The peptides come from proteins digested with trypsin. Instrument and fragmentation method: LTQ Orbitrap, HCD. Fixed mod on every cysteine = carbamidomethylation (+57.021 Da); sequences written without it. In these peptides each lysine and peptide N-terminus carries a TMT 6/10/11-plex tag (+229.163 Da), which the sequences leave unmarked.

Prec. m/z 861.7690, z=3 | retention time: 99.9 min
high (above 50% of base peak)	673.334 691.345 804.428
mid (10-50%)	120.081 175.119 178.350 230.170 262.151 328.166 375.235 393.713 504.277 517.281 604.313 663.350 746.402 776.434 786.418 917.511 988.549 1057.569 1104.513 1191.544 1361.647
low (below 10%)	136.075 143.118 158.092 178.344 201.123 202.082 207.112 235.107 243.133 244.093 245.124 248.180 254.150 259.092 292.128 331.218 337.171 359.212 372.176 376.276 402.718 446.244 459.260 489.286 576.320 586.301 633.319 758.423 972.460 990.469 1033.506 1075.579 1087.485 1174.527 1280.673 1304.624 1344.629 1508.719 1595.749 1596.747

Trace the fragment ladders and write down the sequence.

From precursor m/z 861.7690 and charge 3+, the neutral mass comes to 2582.285 Da.

Reading the y ions from the C-terminus, with water plus a proton (19.018) as the start:
y1 175.119: +156.101 = R
y2 262.151: +87.032 = S
y3 375.235: +113.084 = L/I
y4 504.277: +129.042 = E
y5 633.319: +129.042 = E
y6 746.402: +113.083 = L/I
y8 990.469: +244.067 = a gap (could be D + E, in either order)
y9 1104.513: +114.044 = N
y10 1191.544: +87.031 = S
y11 1304.624: +113.080 = L/I
y12 1361.647: +57.023 = G
y13 1508.719: +147.072 = F
y14 1595.749: +87.030 = S
What is left from the last y ion to MH+: 987.54 = a gap of unknown composition

b ions: N-terminus first, starting mass one proton (1.007):
b1 359.212: +358.205 = E with the terminal +229.16
b2 446.244: +87.032 = S
b3 517.281: +71.037 = A
b4 604.313: +87.032 = S
b5 691.345: +87.032 = S
b6 804.428: +113.083 = L/I
b7 917.511: +113.083 = L/I
b8 988.549: +71.038 = A
b9 1075.579: +87.030 = S

What the steps support is ESASSLLASFGLSN[244.067 Da]LEELSR; they leave the rest open. Any L could be I.

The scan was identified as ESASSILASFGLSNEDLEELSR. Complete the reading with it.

The gap of 244.067 is ED, calculated 244.070.
Calculated mass 2582.291 Da; observed 2582.285 Da.

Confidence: firm, 99%
Interpreted peaks:
175.119,y1
262.151,y2
375.235,y3
504.277,y4
633.319,y5
746.402,y6
990.469,y8
1104.513,y9
1191.544,y10
1304.624,y11
1361.647,y12
1508.719,y13
1595.749,y14
359.212,b1
446.244,b2
517.281,b3
604.313,b4
691.345,b5
804.428,b6
917.511,b7
988.549,b8
1075.579,b9
158.092,y1-NH3
245.124,y2-NH3
972.460,y8-H2O
1087.485,y9-NH3
1174.527,y10-NH3
1344.629,y12-NH3
586.301,b4-H2O
673.334,b5-H2O
786.418,b6-H2O
1057.569,b9-H2O
331.218,a1
489.286,a3
576.320,a4
663.350,a5
776.434,a6
201.123,internal SI
202.082,internal SN
207.112,internal SF-CO
235.107,internal SF
243.133,internal LE
244.093,internal NE
259.092,internal EE
292.128,internal SFG
372.176,internal LEE
120.081,Imm-F
230.170,whole tag
1596.747,y14 iso1